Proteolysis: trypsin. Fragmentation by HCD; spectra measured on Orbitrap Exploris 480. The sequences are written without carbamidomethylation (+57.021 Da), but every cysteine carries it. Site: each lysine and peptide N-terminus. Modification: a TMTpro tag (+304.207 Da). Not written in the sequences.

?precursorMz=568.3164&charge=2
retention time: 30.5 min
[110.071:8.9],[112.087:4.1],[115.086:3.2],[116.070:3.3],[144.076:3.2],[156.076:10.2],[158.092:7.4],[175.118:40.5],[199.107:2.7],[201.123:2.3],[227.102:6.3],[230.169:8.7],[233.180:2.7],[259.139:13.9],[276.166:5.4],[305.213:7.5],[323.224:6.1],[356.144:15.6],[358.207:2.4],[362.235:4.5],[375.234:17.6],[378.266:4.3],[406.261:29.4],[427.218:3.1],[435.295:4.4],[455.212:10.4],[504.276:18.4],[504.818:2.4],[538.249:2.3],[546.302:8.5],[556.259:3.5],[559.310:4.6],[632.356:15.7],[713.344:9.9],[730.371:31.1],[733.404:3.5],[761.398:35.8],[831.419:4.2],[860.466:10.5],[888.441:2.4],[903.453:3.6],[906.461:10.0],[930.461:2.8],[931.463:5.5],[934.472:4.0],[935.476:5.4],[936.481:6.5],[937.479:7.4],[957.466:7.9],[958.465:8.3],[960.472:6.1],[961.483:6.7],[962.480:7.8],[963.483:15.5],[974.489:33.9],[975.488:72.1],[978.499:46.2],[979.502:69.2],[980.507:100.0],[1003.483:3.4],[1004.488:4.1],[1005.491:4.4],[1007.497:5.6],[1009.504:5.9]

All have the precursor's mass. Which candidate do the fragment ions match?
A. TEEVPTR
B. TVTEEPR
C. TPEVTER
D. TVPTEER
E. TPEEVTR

E fits best. Ion types: b and y; matched: 5 for A, 3 for B, 5 for C, 3 for D and 9 for E.

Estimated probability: 98%
Matched peaks:
- 175.118: y1 +R
- 276.166: y2 +T
- 375.234: y3 +V
- 504.276: y4 +E
- 730.371: y6 +PE
- 406.261: b1 +T
- 632.356: b3 +PE
- 761.398: b4 +E
- 860.466: b5 +V
- 158.092: y1-NH3
- 259.139: y2-NH3
- 358.207: y3-NH3
- 713.344: y6-NH3
- 378.266: a1
- 733.404: a4
- 559.310: parent-H2O²⁺
- 356.144: int(PEE)
- 455.212: int(PEEV)
- 556.259: int(PEEVT)
- 112.087: immonium R-NH3
- 305.213: cleaved tag